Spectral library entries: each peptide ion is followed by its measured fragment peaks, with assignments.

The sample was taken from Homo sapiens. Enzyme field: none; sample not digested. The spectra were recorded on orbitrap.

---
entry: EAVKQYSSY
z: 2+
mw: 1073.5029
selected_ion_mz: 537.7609
x: [84.045,84.082,86.097,88.040,91.058,101.072,102.055,106.050,110.072,119.050,120.081,127.087,129.103,136.076,142.087,143.119,147.044,147.077,149.046,155.081,157.061,165.055,167.056,168.056,169.097,171.113,173.092,175.072,182.082,183.113,187.108,201.088,201.123,205.099,213.091,215.103,219.695,221.093,223.065,223.108,228.135,228.171,239.092,239.116,239.151,240.134,251.104,251.151,254.151,257.163,264.135,269.113,274.119,282.055,282.145,292.130,300.063,301.060,310.149,320.124,345.976,354.140,356.146,359.031,360.030,375.200,379.160,410.240,415.037,416.039,418.199,420.227,423.236,447.350,479.261,489.246,507.253,520.292,556.312,559.265,576.274,582.418,590.328,594.286,597.117,607.322,625.330,640.265,673.370,697.292,701.359,719.383,722.374,770.379,775.356,788.396,806.405,833.061,860.355,874.425]
intensity: [70,425,140,16,15,53,84,15,130,19,57,19,480,999,18,19,16,36,17,55,36,271,163,31,13,35,129,54,812,22,351,140,32,18,19,71,51,15,40,87,15,16,21,30,13,46,71,14,40,13,15,430,21,15,47,40,350,146,21,117,42,18,19,15,49,21,21,43,17,77,13,26,22,19,16,22,42,89,14,14,14,17,14,59,441,30,21,85,13,355,111,15,15,28,108,30,21,139,285,27]
annotation: ["Imm-E-H2O","Imm-K-NH3",null,null,null,"Imm-Q","a1",null,null,null,null,null,null,"Imm-Y",null,null,null,null,null,null,null,null,null,null,null,null,"a2",null,"y1",null,null,"b2",null,null,null,null,null,null,null,null,null,null,null,null,null,null,"y2-H2O",null,null,null,null,"y2",null,null,"b3-H2O",null,null,null,null,null,null,null,"y3",null,null,null,"QYS internal","b4-H2O",null,null,null,"KQY internal",null,null,null,null,"KQYS internal",null,"b5",null,null,null,null,null,null,null,null,null,null,null,"b6-H2O",null,null,null,"y6","b7-H2O","b7",null,null,"y7"]
Posterior probability: 99%

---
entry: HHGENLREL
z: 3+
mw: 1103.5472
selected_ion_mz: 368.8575
x: [78.786,80.993,84.045,84.082,86.060,86.097,87.080,88.642,96.490,101.060,101.071,102.091,106.833,107.049,110.072,111.045,115.087,119.049,120.081,123.118,129.102,132.103,134.061,136.076,138.066,141.067,145.557,152.579,155.081,166.061,166.085,167.055,173.103,182.082,183.113,199.106,203.104,217.099,219.880,219.904,226.154,227.102,231.099,231.124,237.135,239.106,243.134,257.246,258.100,275.126,293.072,298.090,299.062,302.979,304.371,314.135,320.992,327.078,329.100,332.146,339.005,346.894,358.201,417.246,461.193,530.333,540.317,575.227,644.371,655.350,777.140]
intensity: [25,24,351,357,23,999,21,25,22,112,26,38,25,88,496,34,34,35,250,36,440,194,28,518,51,25,45,42,37,51,95,92,60,102,158,49,448,67,34,36,63,113,44,57,69,134,52,59,149,433,75,256,63,36,29,181,139,118,109,67,57,32,50,264,41,144,147,63,112,46,40]
annotation: [null,null,"Imm-E-H2O",null,null,"Imm-L/I",null,null,null,null,null,null,null,null,"Imm-H",null,null,null,null,null,null,"y1",null,null,"b2(2+)",null,null,null,null,null,null,null,null,null,null,null,null,null,null,null,null,null,"b4(2+)",null,null,null,"y2-H2O",null,null,"b2",null,null,null,null,null,"b3-H2O",null,null,null,"b3",null,null,null,"y3","b4","y4",null,"b5","y5",null,null]
Posterior probability: 99%

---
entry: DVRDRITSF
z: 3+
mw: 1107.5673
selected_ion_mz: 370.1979
x: [86.097,88.040,91.058,103.055,120.081,131.050,149.060,155.107,161.092,166.086,172.076,173.118,187.109,189.103,229.144,253.119,285.010,352.156,355.071,378.728,392.730,436.242,441.238,450.241,486.232,625.307,642.331,684.381,713.446,723.425,738.394,782.464,800.474,810.455,812.452,828.472,838.458,856.468,897.496,907.479,915.503,925.482,943.497,1108.571]
intensity: [40,14,18,17,999,13,10,10,15,264,16,20,67,13,257,21,46,15,59,17,11,26,17,32,18,29,59,16,22,14,14,14,153,44,21,63,56,52,28,11,265,78,99,74]
annotation: ["Imm-L/I","a1",null,null,"Imm-F",null,null,null,null,"y1",null,null,"a2",null,null,"y2",null,null,null,null,null,null,null,null,"b4","b5-NH3","b5",null,null,null,"b6-NH3",null,null,null,null,"a7","b7-H2O","b7",null,null,"a8","b8-H2O","b8","p"]
Posterior probability: 98%